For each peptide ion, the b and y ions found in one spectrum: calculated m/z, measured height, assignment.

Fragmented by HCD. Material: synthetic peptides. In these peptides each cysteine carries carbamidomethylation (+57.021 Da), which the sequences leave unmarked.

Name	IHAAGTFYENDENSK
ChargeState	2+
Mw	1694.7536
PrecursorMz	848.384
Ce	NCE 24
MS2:
147.11|0.03(y1) 234.14|0.05(y2) 251.15|1.00(b2) 322.19|0.51(b3) 348.19|0.07(y3)
393.22|0.22(b4) 450.25|0.09(b5) 477.23|0.09(y4) 551.29|0.11(b6) 592.26|0.04(y5)
698.36|0.09(b7) 706.30|0.08(y6) 723.31|0.03(y13(2+)) 775.33|0.02(b14(2+)) 791.84|0.62(y14(2+))
835.34|0.12(y7) 861.43|0.06(b8) 990.47|0.06(b9) 998.41|0.19(y8) 1104.51|0.02(b10)
1145.47|0.17(y9) 1219.54|0.05(b11) 1246.52|0.12(y10) 1303.54|0.33(y11) 1348.58|0.04(b12)
1374.58|0.39(y12) 1445.62|0.92(y13) 1462.62|0.02(b13)
END

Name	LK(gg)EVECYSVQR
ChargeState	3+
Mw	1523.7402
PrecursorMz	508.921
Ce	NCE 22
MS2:
175.12|0.05(y1) 201.63|0.01(y3(2+)) 245.14|0.06(y4(2+)) 303.18|0.18(y2) 326.67|0.11(y5(2+))
356.23|0.03(b2) 357.20|0.11(b5(2+)) 402.25|0.25(y3) 406.69|0.19(y6(2+)) 437.21|0.17(b6(2+))
471.21|0.01(y7(2+)) 485.27|0.04(b3) 489.28|1.00(y4) 518.74|0.05(b7(2+)) 562.26|0.07(b8(2+))
584.34|0.17(b4) 585.27|0.01(y9(2+)) 652.34|0.59(y5) 706.34|0.03(y10(2+)) 713.38|0.35(b5)
812.37|0.21(y6) 873.41|0.35(b6) 941.41|0.01(y7) 1036.48|0.05(b7) 1123.51|0.01(b8)
END

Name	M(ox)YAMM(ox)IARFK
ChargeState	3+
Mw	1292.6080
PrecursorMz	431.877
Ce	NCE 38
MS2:
147.11|0.95(y1) 294.18|0.21(y2) 382.14|0.10(b3) 391.22|0.11(y6(2+)) 450.28|0.21(y3)
521.32|1.00(y4) 634.40|0.73(y5) 781.44|0.27(y6)
END

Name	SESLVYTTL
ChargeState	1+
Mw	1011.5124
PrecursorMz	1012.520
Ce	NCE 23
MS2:
217.08|0.02(b2) 233.15|0.12(y2) 304.11|0.07(b3) 334.20|0.06(y3) 417.20|0.40(b4)
497.26|0.47(y4) 516.27|1.00(b5) 596.33|0.21(y5) 679.33|0.67(b6) 709.41|0.05(y6)
780.38|0.55(b7) 796.45|0.07(y7) 881.43|0.36(b8)
END

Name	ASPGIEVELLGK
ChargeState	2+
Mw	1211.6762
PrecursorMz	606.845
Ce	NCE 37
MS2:
147.11|0.24(y1) 159.08|0.23(b2) 204.13|1.00(y2) 313.15|0.10(b4) 317.22|0.64(y3)
426.23|0.05(b5) 430.30|0.45(y4) 450.77|0.01(y8(2+)) 527.81|0.85(y10(2+)) 559.34|0.39(y5)
571.33|0.01(y11(2+)) 658.41|0.53(y6) 787.46|0.79(y7) 900.54|0.29(y8) 957.56|0.90(y9)
1054.61|0.13(y10)
END

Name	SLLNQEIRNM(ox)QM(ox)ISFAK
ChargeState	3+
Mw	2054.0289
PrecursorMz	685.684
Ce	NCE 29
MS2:
147.11|0.13(y1) 183.11|0.03(y3(2+)) 201.12|0.81(b2) 218.15|0.14(y2) 314.21|0.13(b3)
365.22|0.10(y3) 428.25|0.05(b4) 452.25|0.15(y4) 556.31|0.03(b5) 565.33|0.07(y5)
608.31|0.01(b10(2+)) 629.31|0.25(y10(2+)) 685.85|0.68(y11(2+)) 712.37|0.05(y6) 745.86|0.02(b12(2+))
750.37|0.39(y12(2+)) 814.40|0.47(y13(2+)) 840.43|0.09(y7) 871.42|1.00(y14(2+)) 919.45|0.12(b15(2+))
927.96|0.83(y15(2+)) 1101.51|0.02(y9)
END

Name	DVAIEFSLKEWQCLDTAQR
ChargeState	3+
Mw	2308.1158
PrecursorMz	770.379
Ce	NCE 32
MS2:
159.09|0.23(immonium W) 175.12|0.40(y1) 215.10|0.81(b2) 286.14|1.00(b3) 374.21|0.17(y3)
399.22|0.18(b4) 475.26|0.40(y4) 528.27|0.14(b5) 590.29|0.45(y5) 703.37|0.29(y6)
717.84|0.21(y11(2+)) 863.40|0.45(y7) 891.44|0.33(y14(2+)) 955.96|0.31(y15(2+)) 991.46|0.21(y8)
1012.50|0.23(y16(2+)) 1177.54|0.49(y9) 1306.58|0.33(y10) 1434.68|0.13(y11)
END

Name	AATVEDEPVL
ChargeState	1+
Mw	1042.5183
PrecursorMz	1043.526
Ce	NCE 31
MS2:
143.08|0.04(b2) 231.17|0.13(y2) 244.13|0.37(b3) 328.22|1.00(y3) 343.20|0.24(b4)
472.24|0.15(b5) 587.27|0.17(b6) 716.31|0.18(b7)
END

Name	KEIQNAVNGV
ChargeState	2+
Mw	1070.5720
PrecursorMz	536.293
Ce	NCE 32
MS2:
118.09|0.29(y1) 175.11|0.75(y2) 258.14|0.12(b2) 289.15|0.37(y3) 307.17|0.26(b5(2+))
342.69|0.25(b6(2+)) 371.23|0.25(b3) 477.75|0.19(b9(2+)) 499.29|0.24(b4) 613.33|0.53(b5)
684.37|1.00(b6) 783.44|0.64(b7) 897.48|0.24(b8) 954.50|0.13(b9)
END

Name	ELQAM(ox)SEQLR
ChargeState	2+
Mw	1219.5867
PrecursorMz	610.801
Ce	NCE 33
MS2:
175.12|0.37(y1) 243.13|0.17(b2) 288.20|0.27(y2) 371.19|0.19(b3) 390.19|0.09(y6(2+))
416.26|0.40(y3) 425.71|0.04(y7(2+)) 442.23|0.06(b4) 489.74|0.05(y8(2+)) 545.30|0.26(y4)
632.34|1.00(y5) 779.37|0.44(y6) 850.41|0.67(y7) 978.47|0.22(y8)
END

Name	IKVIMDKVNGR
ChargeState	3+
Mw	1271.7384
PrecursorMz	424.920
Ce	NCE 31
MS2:
175.12|0.51(y1) 223.13|0.01(y4(2+)) 232.14|0.08(y2) 242.19|0.24(b2) 287.18|0.16(y5(2+))
341.25|0.20(b3) 344.69|0.16(y6(2+)) 346.18|0.49(y3) 410.21|0.84(y7(2+)) 445.25|0.58(y4)
454.34|0.02(b4) 466.75|1.00(y8(2+)) 516.29|0.94(y9(2+)) 573.35|0.42(y5) 580.33|0.58(y10(2+))
688.37|0.53(y6) 819.41|0.75(y7) 932.50|0.20(y8) 1031.57|0.04(y9)
END

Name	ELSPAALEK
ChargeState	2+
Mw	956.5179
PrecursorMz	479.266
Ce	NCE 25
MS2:
147.11|0.06(y1) 243.13|0.17(b2) 276.16|0.08(y2) 314.69|1.00(y6(2+)) 330.17|0.04(b3)
358.20|0.52(y7(2+)) 389.24|0.12(y3) 460.28|0.14(y4) 531.31|0.15(y5) 569.29|0.02(b6)
628.37|0.72(y6) 715.40|0.57(y7) 828.48|0.01(y8)
END

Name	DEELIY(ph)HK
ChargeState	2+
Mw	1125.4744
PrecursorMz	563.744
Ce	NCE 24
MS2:
147.11|0.07(y1) 245.08|0.77(b2) 284.17|0.13(y2) 374.12|0.96(b3) 377.19|0.08(y5(2+))
441.71|0.59(y6(2+)) 487.20|0.50(b4) 506.23|0.32(y7(2+)) 527.20|0.74(y3) 600.29|0.10(b5)
640.29|1.00(y4) 753.37|0.89(y5) 843.32|0.04(b6) 882.41|0.48(y6) 980.38|0.05(b7)
END

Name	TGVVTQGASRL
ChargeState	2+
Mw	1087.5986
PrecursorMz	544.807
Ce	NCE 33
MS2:
159.08|0.04(b2) 258.14|0.24(b3) 288.20|0.02(y2) 316.18|0.02(y6(2+)) 357.21|0.09(b4)
366.70|0.10(y7(2+)) 375.24|0.06(y3) 446.27|0.07(y4) 458.26|0.02(b5) 503.29|0.50(y5)
586.32|0.01(b6) 631.35|0.33(y6) 732.40|1.00(y7) 831.47|0.09(y8)
END